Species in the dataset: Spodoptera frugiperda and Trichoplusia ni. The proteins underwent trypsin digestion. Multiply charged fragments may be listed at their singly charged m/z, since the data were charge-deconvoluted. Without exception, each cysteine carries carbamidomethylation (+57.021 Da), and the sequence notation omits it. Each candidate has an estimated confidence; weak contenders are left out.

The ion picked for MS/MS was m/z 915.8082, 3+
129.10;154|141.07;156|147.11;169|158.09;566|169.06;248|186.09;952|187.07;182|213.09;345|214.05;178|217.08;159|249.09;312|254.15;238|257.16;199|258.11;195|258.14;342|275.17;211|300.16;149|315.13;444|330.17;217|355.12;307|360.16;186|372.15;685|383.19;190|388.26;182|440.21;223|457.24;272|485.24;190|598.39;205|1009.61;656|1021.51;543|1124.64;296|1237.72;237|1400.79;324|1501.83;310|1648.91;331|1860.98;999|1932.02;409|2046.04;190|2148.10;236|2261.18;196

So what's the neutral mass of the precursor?
The value is 2744.403 Da, the product of (m/z − 1.00728) and 3.

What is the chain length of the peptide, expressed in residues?
Its length is 25 residues.

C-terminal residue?
Lysine, K.

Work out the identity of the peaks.
129.10 y_1-H2O, 147.11 y_1, 158.09 a_2, 169.06 b_2-NH3, 186.09 b_2, 187.07 internal EG, 213.09 internal PD, 217.08 internal TD, 257.16 y_2-H2O, 258.11 internal AEG, 258.14 y_2-NH3, 275.17 y_2, 300.16 internal EGI, 315.13 b_3, 330.17 internal LTD, 355.12 b_4-NH3, 360.16 internal PDF, 372.15 b_4, 388.26 y_3, 457.24 a_5, 485.24 b_5, 598.39 y_5, 1009.61 y_9, 1124.64 y_10, 1237.72 y_11, 1400.79 y_12, 1501.83 y_13, 1648.91 y_14, 1860.98 y_16, 1932.02 y_17, 2148.10 y_19, 2261.18 y_20

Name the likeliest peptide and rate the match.
NAEGILTDAPDFTYLDGRPTPLLQK (confidence 99%)

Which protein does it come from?
Large ribosomal subunit protein mL52 (LOC118272580, A0A2H1WSW5, Spodoptera frugiperda), residues 43 to 67.

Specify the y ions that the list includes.
y1, y2, y3, y5, y9, y10, y11, y12, y13, y14, y16, y17, y19 and y20.